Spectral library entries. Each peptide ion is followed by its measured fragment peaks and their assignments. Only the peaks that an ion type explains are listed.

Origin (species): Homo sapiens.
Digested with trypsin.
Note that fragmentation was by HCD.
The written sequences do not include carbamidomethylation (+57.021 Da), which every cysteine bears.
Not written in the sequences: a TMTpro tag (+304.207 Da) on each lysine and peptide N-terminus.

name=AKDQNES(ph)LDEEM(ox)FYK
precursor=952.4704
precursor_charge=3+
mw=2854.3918
m/z          rel_int      label
--------------------------------------
120.080      8            immonium F
136.075      8            immonium Y
305.213      26           whole tag
348.256      10           a1+
376.250      14           b1+
451.318      86           y1+
462.292      27           b3++
583.343      9            b5++
614.381      39           y2+
647.864      14           b6++
682.374      23           b7-H3PO4++
738.916      13           b8-H3PO4++
761.449      30           y3+
796.429      25           b9-H3PO4++
844.485      18           y4-CH4SO+
860.951      11           b10-H3PO4++
908.483      9            y4+
919.810      36           p-H3PO4+++
920.143      100          p-H3PO4+++ isotope
923.577      15           b3+
925.471      18           b11-H3PO4++
931.135      7            p-CH4SO+++
946.796      7            p-NH3+++
973.530      10           y5-CH4SO+
1102.570     11           y6-CH4SO+
1166.568     8            y6+
1217.599     8            y7-CH4SO+
//
Reliability: 0.99